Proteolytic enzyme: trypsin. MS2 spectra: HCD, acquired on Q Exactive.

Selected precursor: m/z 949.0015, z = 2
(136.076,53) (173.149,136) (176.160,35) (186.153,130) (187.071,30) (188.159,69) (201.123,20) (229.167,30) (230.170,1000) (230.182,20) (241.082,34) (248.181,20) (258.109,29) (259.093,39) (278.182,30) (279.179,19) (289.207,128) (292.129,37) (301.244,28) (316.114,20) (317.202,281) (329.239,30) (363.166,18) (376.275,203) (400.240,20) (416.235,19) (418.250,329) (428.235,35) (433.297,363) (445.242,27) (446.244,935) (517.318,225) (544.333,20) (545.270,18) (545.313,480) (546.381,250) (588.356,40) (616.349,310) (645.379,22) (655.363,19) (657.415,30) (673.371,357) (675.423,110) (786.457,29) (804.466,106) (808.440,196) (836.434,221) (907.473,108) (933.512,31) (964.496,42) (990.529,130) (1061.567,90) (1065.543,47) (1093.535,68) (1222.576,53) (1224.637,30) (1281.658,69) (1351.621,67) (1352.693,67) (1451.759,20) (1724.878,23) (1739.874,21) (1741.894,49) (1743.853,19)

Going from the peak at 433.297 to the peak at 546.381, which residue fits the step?
The observed gap, 113.084, agrees with the residue mass of leucine or isoleucine (L/I), 113.084.

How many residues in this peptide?
A total of 14 residues.

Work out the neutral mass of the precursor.
M = (m/z − 1.00728) × 2 = 1895.988 Da.

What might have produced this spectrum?
(+229.16)-SEVAGYAGEEELGK(+229.16)
Confidence in the match: 0.99

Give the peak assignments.
136.076 Y immonium
187.071 internal GE
230.170 whole tag
241.082 internal EE-H2O
258.109 internal AGE
259.093 internal EE
289.207 a1
292.129 internal AGY
316.114 internal GEE
317.202 b1
363.166 internal AGYA
376.275 y1
418.250 a2
428.235 b2-H2O
433.297 y2
446.244 b2
517.318 a3
545.313 b3
546.381 y3
588.356 a4
616.349 b4
645.379 a5
655.363 b5-H2O
657.415 y4-H2O
673.371 b5
675.423 y4
786.457 y5-H2O
804.466 y5
808.440 a6
836.434 b6
907.473 b7
933.512 y6
964.496 b8
990.529 y7
1061.567 y8
1065.543 a9
1093.535 b9
1222.576 b10
1224.637 y9
1281.658 y10
1351.621 b11
1352.693 y11
1451.759 y12